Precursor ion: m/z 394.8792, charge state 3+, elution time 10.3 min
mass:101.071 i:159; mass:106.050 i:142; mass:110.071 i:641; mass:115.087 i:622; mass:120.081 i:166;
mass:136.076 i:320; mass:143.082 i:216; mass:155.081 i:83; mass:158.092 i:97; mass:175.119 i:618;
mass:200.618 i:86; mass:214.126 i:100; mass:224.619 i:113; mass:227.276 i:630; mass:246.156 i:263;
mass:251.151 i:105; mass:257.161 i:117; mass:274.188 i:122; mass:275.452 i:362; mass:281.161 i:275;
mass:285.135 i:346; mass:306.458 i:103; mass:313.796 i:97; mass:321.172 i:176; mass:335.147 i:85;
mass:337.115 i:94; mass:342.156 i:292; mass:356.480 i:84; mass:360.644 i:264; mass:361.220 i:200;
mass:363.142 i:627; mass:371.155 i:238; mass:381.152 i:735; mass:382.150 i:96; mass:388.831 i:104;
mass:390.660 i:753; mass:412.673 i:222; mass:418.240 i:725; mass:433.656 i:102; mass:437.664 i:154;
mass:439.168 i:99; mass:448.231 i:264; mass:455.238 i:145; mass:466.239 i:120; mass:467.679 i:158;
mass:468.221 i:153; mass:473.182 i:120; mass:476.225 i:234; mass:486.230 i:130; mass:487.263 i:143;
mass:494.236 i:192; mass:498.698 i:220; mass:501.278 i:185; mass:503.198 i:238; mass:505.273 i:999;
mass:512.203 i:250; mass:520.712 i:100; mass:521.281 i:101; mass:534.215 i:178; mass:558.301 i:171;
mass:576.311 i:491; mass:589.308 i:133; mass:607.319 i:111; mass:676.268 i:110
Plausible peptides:
- ENHIIASGSVR [0.99]
PTMs: none
Calculated monoisotopic mass: 1181.6153 Da
Error: +0.4 ppm
Intensity explained: 42%
Cleavages seen: 8 of 10
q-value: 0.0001
Measured neutral mass: 1181.616 Da
Residues the ladder does not order: E1-H3
Fragment assignments: Imm-H = 110.071, y1-NH3+ = 158.092, y1+ = 175.119, y4-H2O++ = 200.618, int HI = 251.151, y2-NH3+ = 257.161, y2+ = 274.188, y3+ = 361.220, b3-H2O+ = 363.142, b3+ = 381.152, y4+ = 418.240, a4+ = 466.239, b4-H2O+ = 476.225, y5-H2O+ = 487.263, b4+ = 494.236, y5+ = 505.273, y6-H2O+ = 558.301, y6+ = 576.311, b5-H2O+ = 589.308, b5+ = 607.319

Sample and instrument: Peptides were generated by digestion with trypsin. Fragmentation used: HCD.